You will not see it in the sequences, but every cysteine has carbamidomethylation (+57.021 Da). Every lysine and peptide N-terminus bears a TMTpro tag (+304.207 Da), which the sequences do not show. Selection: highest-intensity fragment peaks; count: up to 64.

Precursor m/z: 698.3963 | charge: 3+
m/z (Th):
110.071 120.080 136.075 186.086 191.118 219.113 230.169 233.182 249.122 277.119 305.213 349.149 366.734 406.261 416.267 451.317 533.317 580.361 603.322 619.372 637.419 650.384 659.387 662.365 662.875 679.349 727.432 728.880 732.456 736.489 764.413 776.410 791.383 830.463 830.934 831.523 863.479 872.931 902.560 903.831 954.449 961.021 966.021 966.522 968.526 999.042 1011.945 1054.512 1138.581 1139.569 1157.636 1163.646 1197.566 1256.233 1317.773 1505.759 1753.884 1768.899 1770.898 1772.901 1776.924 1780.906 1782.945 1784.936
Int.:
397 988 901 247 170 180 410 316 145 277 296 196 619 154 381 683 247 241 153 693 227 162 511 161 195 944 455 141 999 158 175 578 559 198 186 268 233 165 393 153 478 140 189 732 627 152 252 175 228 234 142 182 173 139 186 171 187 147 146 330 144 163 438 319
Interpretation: EVQDLAFLDVVSK with a sodium ion in place of a proton (+21.982 Da); the site is not settled
Confidence: 90%
Protein's organism: Homo sapiens
Observed mass: 2092.167 Da
Peak assignments:
120.080: immonium F
305.213: cleaved tag
406.261: a1
451.317: y1
533.317: b2
637.419: y3
650.384: y9-H2O++
659.387: y9++
736.489: y4
776.410: b4
830.463: y12++
1317.773: y9

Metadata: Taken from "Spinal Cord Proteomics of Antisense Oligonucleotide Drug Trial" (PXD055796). Sampled organism(s): Homo sapiens. Post-mortem spinal cord tissue from C9orf72 ALS patients treated with the antisense oligonucleotide BIIB078, untreated C9orf72 ALS cases and controls was profiled by global proteomics to assess target engagement and proteome changes. Samples were TMT-multiplexed in two batches, each fractionated offline by high-pH reversed-phase chromatography. Sample details: run type: fraction series; material: spinal cord tissue; extract: high-pH reversed-phase peptide fraction; fraction: 87. The proteins underwent trypsin digestion. Spectra were acquired by HCD fragmentation; the instrument was Orbitrap Astral.